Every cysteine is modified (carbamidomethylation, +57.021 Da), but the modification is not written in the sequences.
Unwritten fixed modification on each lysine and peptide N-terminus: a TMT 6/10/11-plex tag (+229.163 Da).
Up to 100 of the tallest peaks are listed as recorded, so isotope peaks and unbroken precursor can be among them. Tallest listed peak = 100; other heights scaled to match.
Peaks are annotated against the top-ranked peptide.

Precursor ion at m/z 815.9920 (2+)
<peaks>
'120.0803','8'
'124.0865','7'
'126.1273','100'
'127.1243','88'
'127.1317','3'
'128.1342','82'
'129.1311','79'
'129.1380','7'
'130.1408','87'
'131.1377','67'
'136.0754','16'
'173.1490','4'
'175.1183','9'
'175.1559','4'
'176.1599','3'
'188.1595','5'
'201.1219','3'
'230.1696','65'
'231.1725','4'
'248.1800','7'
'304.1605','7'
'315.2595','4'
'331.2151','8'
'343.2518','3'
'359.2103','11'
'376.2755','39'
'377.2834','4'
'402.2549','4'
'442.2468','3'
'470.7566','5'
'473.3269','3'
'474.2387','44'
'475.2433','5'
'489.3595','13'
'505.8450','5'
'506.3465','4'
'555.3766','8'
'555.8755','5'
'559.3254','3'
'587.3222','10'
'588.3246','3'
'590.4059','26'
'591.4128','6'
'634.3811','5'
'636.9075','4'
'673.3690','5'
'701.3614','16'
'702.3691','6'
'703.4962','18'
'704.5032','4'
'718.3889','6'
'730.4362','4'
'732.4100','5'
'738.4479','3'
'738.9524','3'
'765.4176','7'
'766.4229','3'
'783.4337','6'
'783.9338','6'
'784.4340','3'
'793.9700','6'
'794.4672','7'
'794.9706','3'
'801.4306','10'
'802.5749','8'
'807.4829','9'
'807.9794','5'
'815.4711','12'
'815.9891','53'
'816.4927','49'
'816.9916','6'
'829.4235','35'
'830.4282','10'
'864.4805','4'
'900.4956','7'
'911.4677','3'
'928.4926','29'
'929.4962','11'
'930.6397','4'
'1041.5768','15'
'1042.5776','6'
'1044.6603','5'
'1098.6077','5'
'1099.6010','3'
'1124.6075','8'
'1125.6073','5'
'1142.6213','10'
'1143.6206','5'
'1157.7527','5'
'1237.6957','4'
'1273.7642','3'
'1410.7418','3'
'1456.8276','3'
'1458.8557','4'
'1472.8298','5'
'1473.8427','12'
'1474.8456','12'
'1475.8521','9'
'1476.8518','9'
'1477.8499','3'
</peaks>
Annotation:
ion	m/z
reporter ion	126.13
reporter ion	127.12
reporter ion	127.13
reporter ion	128.13
reporter ion	129.13
reporter ion	129.14
reporter ion	130.14
reporter ion	131.14
intact tag	230.17
intact tag isotope	231.17
a1	331.22
b1	359.21
y1	376.28
b2	474.24
b2 isotope	475.24
y2	489.36
a3	559.33
b3	587.32
b3 isotope	588.32
y3	590.41
y3 isotope	591.41
a4	673.37
b4	701.36
b4 isotope	702.37
y4	703.50
y4 isotope	704.50
a5	801.43
parent-NH3^2+	807.48
parent-NH3^2+ isotope	807.98
parent^2+	815.99
parent^2+ isotope	816.49
parent^2+ 2nd isotope	816.99
b5	829.42
b5 isotope	830.43
a6	900.50
b6-NH3	911.47
b6	928.49
b6 isotope	929.50
b7	1041.58
b7 isotope	1042.58
y7	1044.66
b8-H2O	1124.61
b8-H2O isotope	1125.61
b8	1142.62
b8 isotope	1143.62
y8	1157.75
b9-H2O	1237.70
Hits:
#1 EDLNQVITIK (confidence 99%)
Mods: only the fixed ones | Monoisotopic mass: 1629.9707 Da | Cleavages seen: 9 of 9 | Protein match: Golgin subfamily B member 1 (GOLGB1, Q14789) | Neutral mass: 1629.969 Da | Order not fixed by the main ion series: none

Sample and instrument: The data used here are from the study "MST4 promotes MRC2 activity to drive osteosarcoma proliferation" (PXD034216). The biological material was derived from Homo sapiens. The sample: strain: SaOS-2; material: osteosarcoma cells; tmt mix: MST4 overexpression and empty vector control, three replicates each. Digestion was done with trypsin. Recorded with HCD fragmentation (instrument: Orbitrap Fusion).